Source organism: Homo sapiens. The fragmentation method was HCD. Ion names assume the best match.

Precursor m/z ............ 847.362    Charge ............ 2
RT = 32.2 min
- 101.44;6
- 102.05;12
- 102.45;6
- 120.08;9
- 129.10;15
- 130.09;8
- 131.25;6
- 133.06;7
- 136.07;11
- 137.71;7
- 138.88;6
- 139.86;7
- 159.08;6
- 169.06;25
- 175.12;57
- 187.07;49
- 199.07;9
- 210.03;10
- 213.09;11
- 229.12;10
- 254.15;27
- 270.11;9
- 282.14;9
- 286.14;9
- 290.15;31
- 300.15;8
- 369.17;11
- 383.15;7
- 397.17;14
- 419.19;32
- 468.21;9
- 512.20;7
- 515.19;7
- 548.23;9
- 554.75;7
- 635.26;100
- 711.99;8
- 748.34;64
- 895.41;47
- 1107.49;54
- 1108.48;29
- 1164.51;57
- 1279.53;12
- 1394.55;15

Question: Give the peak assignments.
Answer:
y1 +R 175.12
y2 +D 290.15
y3 +E 419.19
y4 +E 548.23
y5 +S 635.26
y6 +L 748.34
y7 +F 895.41
y9 +PD 1107.49
y10 +G 1164.51
y11 +D 1279.53
b2 +EG 187.07
b3 +L 300.15
b2-18 169.06
b3-18 282.14
b4-18 397.17
b5-18 512.20
a1 102.05
a2 159.08
internal PD 213.09
internal LD 229.12
internal DGP 270.11
internal GLD 286.14
imm(F) 120.08

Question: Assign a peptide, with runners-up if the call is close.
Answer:
  EGLDDGPDFLSEEDR, 99%

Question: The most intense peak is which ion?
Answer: At m/z 635.26 the ion is y5, which denotes the last 5 residues (SEEDR), charge 1+.

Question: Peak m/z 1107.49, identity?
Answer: m/z 1107.49 is identified as y9, representing the last 9 residues (PDFLSEEDR), charge 1+.

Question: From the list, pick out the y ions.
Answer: y1, y2, y3, y4, y5, y6, y7, y9, y10 and y11.